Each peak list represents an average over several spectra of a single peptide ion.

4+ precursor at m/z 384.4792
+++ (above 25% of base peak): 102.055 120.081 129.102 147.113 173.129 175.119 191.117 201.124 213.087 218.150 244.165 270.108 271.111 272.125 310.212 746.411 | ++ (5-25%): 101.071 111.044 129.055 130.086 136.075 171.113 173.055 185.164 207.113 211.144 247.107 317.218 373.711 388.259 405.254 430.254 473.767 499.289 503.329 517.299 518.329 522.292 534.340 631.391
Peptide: KYLLASLDQSLKR - 0.99
Modified residues: none
Monoisotopic mass: 1533.8879 Da
Bonds covered: 8 of 12
Stretches of unproven order: K1-L3, S10-K12
Fragment ions:
y1	175.12
y4	503.33
y5	631.39
y6	746.41
y6++	373.71
y7++	430.25
y8++	473.77
b3	405.25
b4	518.33
immonium Q	101.07
immonium Y	136.08

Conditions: The sample was obtained from Escherichia coli. Ions fragmented via HCD.